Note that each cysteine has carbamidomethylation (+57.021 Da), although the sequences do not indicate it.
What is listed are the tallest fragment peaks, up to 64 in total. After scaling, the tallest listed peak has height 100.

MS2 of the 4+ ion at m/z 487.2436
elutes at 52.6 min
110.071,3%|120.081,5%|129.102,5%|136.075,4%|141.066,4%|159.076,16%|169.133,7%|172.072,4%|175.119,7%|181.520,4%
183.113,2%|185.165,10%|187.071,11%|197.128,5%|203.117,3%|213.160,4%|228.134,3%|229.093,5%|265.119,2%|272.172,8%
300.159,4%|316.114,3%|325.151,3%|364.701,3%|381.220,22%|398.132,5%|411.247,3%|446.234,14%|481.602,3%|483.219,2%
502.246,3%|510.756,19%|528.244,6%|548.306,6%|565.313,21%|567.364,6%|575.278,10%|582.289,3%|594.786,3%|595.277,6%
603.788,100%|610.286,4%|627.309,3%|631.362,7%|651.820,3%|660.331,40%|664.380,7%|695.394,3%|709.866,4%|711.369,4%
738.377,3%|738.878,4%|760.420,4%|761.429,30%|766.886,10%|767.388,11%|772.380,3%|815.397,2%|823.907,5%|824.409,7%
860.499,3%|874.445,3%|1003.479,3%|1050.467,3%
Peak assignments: y1 175.119 | y2 272.172 | y5 2+ 364.701 | y6 2+ 446.234 | y7 2+ 510.756 | y8 2+ 575.278 | y9 2+ 603.788 | y10 2+ 660.331 | y11 2+ 709.866 | y12 2+ 738.377 | y13 2+ 766.886 | y14 2+ 823.907 | b2 187.071 | b3 300.159 | b6 528.244 | b7 627.309 | y3-NH3 411.247 | y4-NH3 548.306 | y5-NH3 711.369 | y6-NH3 874.445 | y7-NH3 1003.479 | y7-NH3 2+ 502.246 | y9-H2O 2+ 594.786 | y9-NH3 2+ 595.277 | y10-NH3 2+ 651.820 | y14-NH3 2+ 815.397 | b7-NH3 610.286 | a2 159.076 | int(NG) 172.072 | int(VL-CO) 185.165 | int(VL) 213.160 | int(LN) 228.134 | int(NGG) 229.093 | int(GEE) 316.114 | imm. H 110.071 | imm. Y 136.075 | y12 2+ iso1 738.878 | y13 2+ iso1 767.388 | y14 2+ iso1 824.409
Interpretation: DALNGGVLGEEYYHRPR
Posterior probability: 99%
Alternatives: none
Chemical formula: C85H128N26O27 | Theoretical neutral mass: 1944.9442 Da | Precursor error: +0.5 ppm | Bonds covered: 13 of 16 | Organism: Toxoplasma gondii | Order not shown by the fragments: D1-A2, Y13-R15

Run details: Biological source: Toxoplasma gondii ME49. Sample details: strain: ME49; extract: in-gel tryptic digest. Protease for the digest: trypsin. These spectra were measured on Orbitrap Eclipse.